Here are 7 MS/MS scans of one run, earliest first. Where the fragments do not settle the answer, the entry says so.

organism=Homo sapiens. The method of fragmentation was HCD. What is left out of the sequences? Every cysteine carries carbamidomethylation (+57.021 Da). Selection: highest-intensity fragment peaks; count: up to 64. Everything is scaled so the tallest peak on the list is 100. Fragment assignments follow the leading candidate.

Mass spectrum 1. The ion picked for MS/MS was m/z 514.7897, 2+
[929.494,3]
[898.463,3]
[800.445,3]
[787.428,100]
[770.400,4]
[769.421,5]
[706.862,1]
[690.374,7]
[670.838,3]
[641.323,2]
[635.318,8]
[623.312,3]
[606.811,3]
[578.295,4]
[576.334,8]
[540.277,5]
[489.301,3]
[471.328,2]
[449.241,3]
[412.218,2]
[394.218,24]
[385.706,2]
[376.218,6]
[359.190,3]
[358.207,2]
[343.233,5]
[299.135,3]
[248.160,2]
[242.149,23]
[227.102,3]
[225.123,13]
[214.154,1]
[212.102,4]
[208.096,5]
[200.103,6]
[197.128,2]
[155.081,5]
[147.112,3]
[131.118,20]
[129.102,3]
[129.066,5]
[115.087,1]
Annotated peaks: y1 147.11; y2 248.16; y3 376.22; y4 489.30; y5 576.33; y6 690.37; y7 787.43; y7²⁺ 394.22; b2 242.15; b5 540.28; y1-H2O 129.10; y3-H2O 358.21; y3-NH3 359.19; y7-H2O 769.42; y7-NH3 770.40; y7-NH3²⁺ 385.71; y8-NH3 898.46; y8-H2O²⁺ 449.24; b2-NH3 225.12; a2 214.15; int PN 212.10; int PNS 299.14; int PNSI 412.22; int PNSIQT 641.32
First choice: LQPNSIQTK [0.99]
Calculated monoisotopic mass: 1027.5662 Da; Measured neutral mass: 1027.565 Da; Order not shown by the fragments: L1-Q2

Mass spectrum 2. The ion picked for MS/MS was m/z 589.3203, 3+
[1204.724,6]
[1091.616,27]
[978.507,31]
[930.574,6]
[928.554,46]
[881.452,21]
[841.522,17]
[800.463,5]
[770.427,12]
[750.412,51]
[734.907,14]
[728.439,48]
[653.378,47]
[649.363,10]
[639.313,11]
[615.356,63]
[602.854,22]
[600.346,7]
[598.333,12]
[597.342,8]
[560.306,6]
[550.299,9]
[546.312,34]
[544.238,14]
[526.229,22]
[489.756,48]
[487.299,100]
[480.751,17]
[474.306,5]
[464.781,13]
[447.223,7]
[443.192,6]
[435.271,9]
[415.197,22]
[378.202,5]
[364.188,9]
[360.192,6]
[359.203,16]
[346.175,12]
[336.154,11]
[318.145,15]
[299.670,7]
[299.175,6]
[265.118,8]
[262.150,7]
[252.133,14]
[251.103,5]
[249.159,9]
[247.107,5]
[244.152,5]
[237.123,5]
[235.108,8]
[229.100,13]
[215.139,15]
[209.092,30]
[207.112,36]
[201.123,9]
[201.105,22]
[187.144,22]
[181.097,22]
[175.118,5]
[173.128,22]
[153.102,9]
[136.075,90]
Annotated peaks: y4 487.30; y4²⁺ 244.15; y5 615.36; y6 728.44; y7 841.52; y8 928.55; y8²⁺ 464.78; y9 1091.62; y9²⁺ 546.31; y10²⁺ 602.85; y11²⁺ 653.38; y12²⁺ 734.91; y13²⁺ 770.43; y5-H2O 597.34; y5-NH3 598.33; y5-H2O²⁺ 299.18; y5-NH3²⁺ 299.67; b2-H2O 209.09; b4-H2O 443.19; b5-H2O 544.24; int SL-CO 173.13; int TL-CO 187.14; int SL 201.12; int AY-CO 207.11; int TL 215.14; int AY 235.11; int YT-CO 237.12; int YT-H2O 247.11; int YS 251.10; int YT 265.12; int AYT-H2O 318.15; int AYT 336.15; int LYS-H2O 346.18; int YTL-H2O 360.19; int LYS 364.19; int YTL 378.20; imm Y 136.08
First choice: EPAYTLYSLIQPSRK [0.99]
Calculated monoisotopic mass: 1764.9410 Da; Measured neutral mass: 1764.939 Da; Order not shown by the fragments: E1-P2, P12-K15

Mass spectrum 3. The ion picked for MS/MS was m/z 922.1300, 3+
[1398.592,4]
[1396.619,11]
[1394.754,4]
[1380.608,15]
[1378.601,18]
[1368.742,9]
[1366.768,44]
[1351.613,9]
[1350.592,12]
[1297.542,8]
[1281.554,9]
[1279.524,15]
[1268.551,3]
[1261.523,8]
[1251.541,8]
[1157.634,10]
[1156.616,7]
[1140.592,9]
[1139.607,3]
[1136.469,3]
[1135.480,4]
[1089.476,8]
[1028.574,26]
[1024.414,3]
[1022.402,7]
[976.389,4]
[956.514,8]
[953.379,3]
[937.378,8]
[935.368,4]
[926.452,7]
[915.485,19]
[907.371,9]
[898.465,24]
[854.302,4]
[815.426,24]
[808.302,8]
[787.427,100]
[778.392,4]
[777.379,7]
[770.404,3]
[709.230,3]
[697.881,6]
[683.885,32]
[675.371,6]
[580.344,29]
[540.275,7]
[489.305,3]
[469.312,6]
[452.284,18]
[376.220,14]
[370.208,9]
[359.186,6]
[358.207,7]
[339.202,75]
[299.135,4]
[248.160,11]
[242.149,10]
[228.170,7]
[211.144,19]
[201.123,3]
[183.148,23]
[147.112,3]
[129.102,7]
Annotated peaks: y1 147.11; y2 248.16; y3 376.22; y4 489.31; y7 787.43; y8 915.49; y9 1028.57; y10 1156.62; y12 1366.77; y12²⁺ 683.89; y1-H2O 129.10; y3-H2O 358.21; y3-NH3 359.19; y7-NH3 770.40; y8-NH3 898.47; y10-NH3 1139.61; y12-NH3²⁺ 675.37; y22-NH3²⁺ 1157.63; b9-H2O 937.38; b10-H2O 1024.41; b13-H2O 1281.55; b14-H2O 1380.61; int PL-CO 183.15; int SI 201.12; int PL 211.14; int LQ 242.15; int PNS 299.14; int PLQ 339.20; int QLQ 370.21; int PLQL 452.28; int PNSIQ 540.28; int PLQLQ 580.34
First choice: CQ(deam)GSADHVVSISGVPLQLQPNSIQTK [0.75]; or CQGSADHVVSISGVPLQLQPNSIQTK picked at isotope +1 [0.15]
Measured neutral mass: 2763.368 Da

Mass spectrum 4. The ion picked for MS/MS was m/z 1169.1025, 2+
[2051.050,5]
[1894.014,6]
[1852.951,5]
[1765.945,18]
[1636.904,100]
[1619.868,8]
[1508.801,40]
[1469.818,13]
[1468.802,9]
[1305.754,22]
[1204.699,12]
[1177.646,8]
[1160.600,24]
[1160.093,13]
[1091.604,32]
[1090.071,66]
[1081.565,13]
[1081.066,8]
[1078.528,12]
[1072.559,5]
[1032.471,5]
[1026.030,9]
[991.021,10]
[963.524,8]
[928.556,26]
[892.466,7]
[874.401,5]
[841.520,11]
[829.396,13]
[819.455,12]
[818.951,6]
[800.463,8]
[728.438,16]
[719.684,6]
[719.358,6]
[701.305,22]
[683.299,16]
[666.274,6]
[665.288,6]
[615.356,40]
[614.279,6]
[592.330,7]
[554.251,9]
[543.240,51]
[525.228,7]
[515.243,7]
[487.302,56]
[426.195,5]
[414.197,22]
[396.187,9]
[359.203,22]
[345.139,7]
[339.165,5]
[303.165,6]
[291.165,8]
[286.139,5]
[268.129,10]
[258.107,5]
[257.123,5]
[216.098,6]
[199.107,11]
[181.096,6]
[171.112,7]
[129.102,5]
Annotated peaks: y4 487.30; y5 615.36; y6 728.44; y7 841.52; y8 928.56; y9 1091.60; y10 1204.70; y11 1305.75; y12 1468.80; y14 1636.90; y14²⁺ 818.95; y15 1765.95; y16 1894.01; y17²⁺ 991.02; y19²⁺ 1090.07; b7 701.31; b10 1032.47; y1-H2O 129.10; y14-NH3 1619.87; y19-H2O²⁺ 1081.07; y19-NH3²⁺ 1081.57; b4-H2O 339.17; b5-H2O 426.20; b6-H2O 554.25; b7-H2O 683.30; precursor-H2O²⁺ 1160.09; precursor-NH3²⁺ 1160.60; int PT-CO 171.11; int PT-H2O 181.10; int PT 199.11; int SQ 216.10; int QE 258.11; int PTS-H2O 268.13; int PTS 286.14; int SQE 345.14; int PTSQ 414.20; int PTSQE 543.24; y14²⁺ isotope 819.46
First choice: SAPTSQEPAYTLYSLIQPSRK [0.99]
Calculated monoisotopic mass: 2336.2012 Da; Measured neutral mass: 2336.190 Da; Order not shown by the fragments: S1-A2, P3-T4, P8-A9, P18-K21

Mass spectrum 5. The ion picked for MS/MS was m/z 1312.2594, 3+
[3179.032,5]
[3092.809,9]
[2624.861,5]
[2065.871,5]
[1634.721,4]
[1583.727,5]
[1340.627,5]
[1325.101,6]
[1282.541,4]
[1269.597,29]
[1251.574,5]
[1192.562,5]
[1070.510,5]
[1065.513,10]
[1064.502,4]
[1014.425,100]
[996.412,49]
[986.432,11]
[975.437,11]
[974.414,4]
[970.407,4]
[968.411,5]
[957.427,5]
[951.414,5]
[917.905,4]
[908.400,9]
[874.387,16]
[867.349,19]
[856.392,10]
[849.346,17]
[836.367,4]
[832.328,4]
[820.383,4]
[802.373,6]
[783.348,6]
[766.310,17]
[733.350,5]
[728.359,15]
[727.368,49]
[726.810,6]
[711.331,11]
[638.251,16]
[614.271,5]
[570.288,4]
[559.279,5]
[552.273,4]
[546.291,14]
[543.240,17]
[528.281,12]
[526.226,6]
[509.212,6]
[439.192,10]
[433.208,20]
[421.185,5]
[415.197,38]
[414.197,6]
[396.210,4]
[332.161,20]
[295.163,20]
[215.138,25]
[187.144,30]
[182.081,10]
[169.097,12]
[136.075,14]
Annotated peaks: y1 182.08; y2 295.16; y3 396.21; y4 559.28; y6 727.37; y7 856.39; y11 1269.60; y12 1340.63; b4 509.21; b5 638.25; b6 766.31; b7 867.35; b8 1014.43; b12 1282.54; b15 1583.73; y11-H2O 1251.57; b7-H2O 849.35; b8-H2O 996.41; b14-H2O²⁺ 726.81; b15-H2O²⁺ 783.35; b17-H2O²⁺ 908.40; b18-NH3²⁺ 974.41; b25-NH3²⁺ 1325.10; a8 986.43; int AP 169.10; int TI-CO 187.14; int TI 215.14; int SMI 332.16; int PTSQ 414.20; int PAYT 433.21; int PTSQE 543.24; int PAYTL 546.29; imm Y 136.08
First choice: NHEQEQTFPGGGSTIYSMIQSQSSAPTSQEPAYTLY [0.90]
Calculated monoisotopic mass: 3933.7639 Da; Measured neutral mass: 3933.756 Da; Order not shown by the fragments: N1-Q4, P9-G12, S13-I15, Y16-S24, P26-Q29, P31-A32

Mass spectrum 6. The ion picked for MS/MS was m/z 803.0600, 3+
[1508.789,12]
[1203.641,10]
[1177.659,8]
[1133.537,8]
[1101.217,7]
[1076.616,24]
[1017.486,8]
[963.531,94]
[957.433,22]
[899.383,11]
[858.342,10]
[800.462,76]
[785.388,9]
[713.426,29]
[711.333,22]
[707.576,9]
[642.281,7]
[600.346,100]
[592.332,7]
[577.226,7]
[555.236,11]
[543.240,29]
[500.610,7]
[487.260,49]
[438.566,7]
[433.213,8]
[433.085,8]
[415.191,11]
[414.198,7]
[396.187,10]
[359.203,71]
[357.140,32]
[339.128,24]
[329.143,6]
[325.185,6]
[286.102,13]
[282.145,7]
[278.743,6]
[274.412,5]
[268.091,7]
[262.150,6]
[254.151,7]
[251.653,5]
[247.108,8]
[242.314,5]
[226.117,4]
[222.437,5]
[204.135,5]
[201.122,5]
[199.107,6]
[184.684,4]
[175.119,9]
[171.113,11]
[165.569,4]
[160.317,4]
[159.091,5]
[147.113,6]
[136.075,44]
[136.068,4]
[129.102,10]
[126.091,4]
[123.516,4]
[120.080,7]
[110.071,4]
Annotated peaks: y1 175.12; y2 262.15; y3 359.20; y4 487.26; y5 600.35; y6 713.43; y7 800.46; y8 963.53; y9 1076.62; y10 1177.66; y13 1508.79; b3 286.10; b4 357.14; b6 555.24; b7 642.28; b9 899.38; b3-H2O 268.09; b4-H2O 339.13; a4 329.14; int PT-CO 171.11; int PT 199.11; int SL 201.12; int QP 226.12; int PTSQ 414.20; int PTSQE 543.24; imm Y 136.08
First choice: (pyro)-QSSAPTSQEPAYTLYSLIQPSR [0.99]
Calculated monoisotopic mass: 2406.1703 Da; Measured neutral mass: 2406.158 Da; Order not shown by the fragments: Q1-S3, P5-T6, Q8-E9, P10-Y12

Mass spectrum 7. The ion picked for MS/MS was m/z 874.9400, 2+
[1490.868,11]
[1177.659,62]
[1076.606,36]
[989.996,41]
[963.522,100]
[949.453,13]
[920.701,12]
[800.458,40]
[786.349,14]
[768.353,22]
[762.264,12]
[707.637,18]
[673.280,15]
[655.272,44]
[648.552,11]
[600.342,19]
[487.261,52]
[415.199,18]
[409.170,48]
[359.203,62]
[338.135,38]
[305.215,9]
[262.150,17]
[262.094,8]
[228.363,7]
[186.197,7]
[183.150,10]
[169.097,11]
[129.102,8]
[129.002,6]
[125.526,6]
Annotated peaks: y2 262.15; y3 359.20; y4 487.26; y5 600.34; y7 800.46; y8 963.52; y9 1076.61; y10 1177.66; b3 338.14; b4 409.17; b6 673.28; b6-H2O 655.27; b7-H2O 768.35; int PA 169.10
First choice: (pyro)-QEPAYTLYSLIQPSR [0.90]
Calculated monoisotopic mass: 1747.8781 Da; Measured neutral mass: 1747.865 Da; Order not shown by the fragments: Q1-P3, S9-L10, S14-R15